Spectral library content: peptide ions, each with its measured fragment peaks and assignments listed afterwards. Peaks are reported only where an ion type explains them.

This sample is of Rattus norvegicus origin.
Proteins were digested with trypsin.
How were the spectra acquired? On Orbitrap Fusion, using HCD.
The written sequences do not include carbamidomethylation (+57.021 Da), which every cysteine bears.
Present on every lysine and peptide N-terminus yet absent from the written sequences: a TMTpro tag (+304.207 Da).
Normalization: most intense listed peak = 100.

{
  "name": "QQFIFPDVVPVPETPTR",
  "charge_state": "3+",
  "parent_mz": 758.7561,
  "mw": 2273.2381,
  "peakList": [[120.081,100.00,"imm F"],[169.134,26.12,"int VP-CO"],[171.113,2.88,"int TP-CO"],[175.119,16.76,"y1+"],[185.092,13.51,"int PD-CO"],[197.129,16.72,"int VP"],[199.108,7.95,"int TP"],[213.087,93.85,"int PD"],[227.103,11.82,"int PE"],[259.140,3.20,"y2-NH3+"],[305.215,6.79,"cleaved tag"],[310.140,2.95,"int PET-H2O"],[312.156,50.34,"int PDV"],[328.151,13.87,"int PET"],[350.685,3.59,"y6++"],[356.193,17.31,"y3-NH3+"],[360.156,16.48,"int FPD"],[373.220,7.22,"y3+"],[405.278,3.03,"a1+"],[411.224,3.51,"int PDVV"],[433.274,36.23,"b1+"],[457.241,3.01,"y4-NH3+"],[474.268,36.06,"y4+"],[533.338,3.24,"a2+"],[561.333,77.10,"b2+"],[603.310,4.14,"y5+"],[680.406,23.77,"a3+"],[683.336,12.81,"y6-NH3+"],[700.364,34.47,"y6+"],[708.401,97.75,"b3+"],[793.489,13.38,"a4+"],[821.486,49.15,"b4+"],[896.485,97.95,"y8+"],[940.553,3.49,"a5+"],[968.556,18.41,"b5+"],[995.553,11.55,"y9+"],[1094.622,4.03,"y10+"],[1180.633,2.58,"b7+"],[1181.636,3.13,"b7+ isotope"],[1306.698,9.03,"y12+"]]
}
Certainty: 99%

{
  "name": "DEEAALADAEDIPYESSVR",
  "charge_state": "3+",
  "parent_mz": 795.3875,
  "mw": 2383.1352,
  "peakList": [[136.076,99.75,"imm Y"],[175.119,23.52,"y1+"],[300.156,11.78,"int LAD"],[305.215,24.87,"cleaved tag"],[316.115,10.28,"int DAE"],[390.167,10.11,"int PYE"],[420.242,13.36,"b1+"],[448.252,16.45,"y4+"],[549.285,11.84,"b2+"],[678.328,44.96,"b3+"],[740.360,8.98,"y6+"],[749.365,61.94,"b4+"],[792.407,8.83,"a5+"],[819.400,10.05,"y7-H2O+"],[820.403,100.00,"b5+"],[837.411,81.24,"y7+"],[933.489,10.72,"b6+"],[950.497,24.36,"y8+"],[1065.523,11.92,"y9+"]]
}
Certainty: 99%

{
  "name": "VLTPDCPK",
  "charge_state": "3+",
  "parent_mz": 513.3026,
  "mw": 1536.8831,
  "peakList": [[185.092,19.24,"int PD-CO"],[213.087,50.34,"int PD"],[274.690,48.07,"y2++"],[305.215,43.92,"cleaved tag"],[354.706,3.41,"y3++"],[373.118,6.71,"int PDC"],[376.289,38.01,"a1+"],[404.284,100.00,"b1+"],[451.321,85.06,"y1+"],[489.372,5.55,"a2+"],[517.368,81.84,"b2+"],[548.374,96.63,"y2+"],[590.421,5.73,"a3+"],[600.405,17.74,"b3-H2O+"],[618.416,54.79,"b3+"],[830.492,12.21,"b5+"]]
}
Certainty: 98%